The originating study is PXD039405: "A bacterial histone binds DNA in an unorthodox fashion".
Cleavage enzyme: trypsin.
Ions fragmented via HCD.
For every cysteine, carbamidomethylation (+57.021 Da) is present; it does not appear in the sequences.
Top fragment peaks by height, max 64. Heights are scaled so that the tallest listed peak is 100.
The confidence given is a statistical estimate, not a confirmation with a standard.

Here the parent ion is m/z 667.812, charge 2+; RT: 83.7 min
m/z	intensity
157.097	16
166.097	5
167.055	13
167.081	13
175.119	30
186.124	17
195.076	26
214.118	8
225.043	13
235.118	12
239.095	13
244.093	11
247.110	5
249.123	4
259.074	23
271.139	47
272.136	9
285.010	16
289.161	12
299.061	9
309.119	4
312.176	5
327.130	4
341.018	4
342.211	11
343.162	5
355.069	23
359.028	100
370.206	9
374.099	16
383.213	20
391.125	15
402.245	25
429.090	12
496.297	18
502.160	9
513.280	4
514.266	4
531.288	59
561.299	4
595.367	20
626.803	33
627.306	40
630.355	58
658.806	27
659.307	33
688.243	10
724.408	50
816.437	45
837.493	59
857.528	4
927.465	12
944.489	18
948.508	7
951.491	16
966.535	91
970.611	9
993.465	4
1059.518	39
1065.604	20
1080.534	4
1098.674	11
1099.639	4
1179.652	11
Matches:
#1 QM[+15.9949]DQWVELNR	0.99
PTMs: oxidation on M2
Elemental formula: C56H87N17O19S
Calculated mass: 1333.6085 Da
From protein: Uncharacterized protein (B9G79_08850, A0A1Z3NDB6)
Position in protein: 65-74
Species: Bdellovibrio bacteriovorus
Precursor neutral mass: 1333.609 Da
Residues the ladder does not order: Q1-M2
Matched peaks:
175.12  y1
289.16  y2
402.25  y3
531.29  y4
630.36  y5
816.44  y6
944.49  y7
1059.52  y8
391.13  b3
272.14  y2-NH3
513.28  y4-H2O
514.27  y4-NH3
927.47  y7-NH3
259.07  b2-NH3
327.13  b3-CH4SO
374.10  b3-NH3
502.16  b4-NH3
688.24  b5-NH3
658.81  prec-H2O++
659.31  prec-H2O++ isotope
Probable second peptide in the scan: GVNVEIEVLAHR, charge 2, m/z 668.37; its peaks: b2 157.10, b3 271.14, y2 312.18, b4 370.21, y3 383.21, y4 496.30, y5 595.37, y6 724.41, y7 837.49, y8 966.54, y9 1065.60, y10 1179.65